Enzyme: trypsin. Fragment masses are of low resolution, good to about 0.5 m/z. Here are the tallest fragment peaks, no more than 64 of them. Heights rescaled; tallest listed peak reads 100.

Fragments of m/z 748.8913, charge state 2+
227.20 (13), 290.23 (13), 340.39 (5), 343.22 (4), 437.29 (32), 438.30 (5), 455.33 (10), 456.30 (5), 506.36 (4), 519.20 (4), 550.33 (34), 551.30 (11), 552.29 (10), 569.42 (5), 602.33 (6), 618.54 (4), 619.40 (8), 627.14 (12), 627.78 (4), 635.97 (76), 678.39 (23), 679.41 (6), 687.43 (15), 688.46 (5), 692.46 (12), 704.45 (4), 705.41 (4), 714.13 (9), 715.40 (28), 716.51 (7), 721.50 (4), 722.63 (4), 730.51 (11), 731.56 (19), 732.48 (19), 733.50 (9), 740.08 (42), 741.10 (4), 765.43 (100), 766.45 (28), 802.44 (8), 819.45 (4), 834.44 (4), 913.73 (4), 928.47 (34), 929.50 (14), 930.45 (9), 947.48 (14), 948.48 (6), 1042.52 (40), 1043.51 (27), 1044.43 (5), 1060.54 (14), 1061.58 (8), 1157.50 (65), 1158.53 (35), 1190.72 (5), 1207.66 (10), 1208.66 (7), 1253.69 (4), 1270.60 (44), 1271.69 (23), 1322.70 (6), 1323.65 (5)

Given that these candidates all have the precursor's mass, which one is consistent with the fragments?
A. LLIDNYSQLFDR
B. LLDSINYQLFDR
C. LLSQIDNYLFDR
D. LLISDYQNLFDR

LLIDNYSQLFDR (A). The matched b and y ions number 21 for A, 13 for B, 11 for C and 14 for D.

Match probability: 99%
Explained peaks: 227.20 -> b2, 290.23 -> y2, 340.39 -> b3, 437.29 -> y3, 455.33 -> b4, 550.33 -> y4, 569.42 -> b5, 635.97 -> y10²⁺, 678.39 -> y5, 679.41 -> y5 13C, 692.46 -> y11²⁺, 704.45 -> a6, 715.40 -> b6-NH3, 716.51 -> b6-NH3 13C, 740.08 -> parent-H2O²⁺, 765.43 -> y6, 766.45 -> y6 13C, 802.44 -> b7-NH3, 819.45 -> b7, 928.47 -> y7, 947.48 -> b8, 948.48 -> b8 13C, 1042.52 -> y8, 1043.51 -> y8 13C, 1060.54 -> b9, 1061.58 -> b9 13C, 1157.50 -> y9, 1158.53 -> y9 13C, 1190.72 -> b10-NH3, 1207.66 -> b10, 1208.66 -> b10 13C, 1253.69 -> y10-NH3, 1270.60 -> y10, 1271.69 -> y10 13C, 1322.70 -> b11, 1323.65 -> b11 13C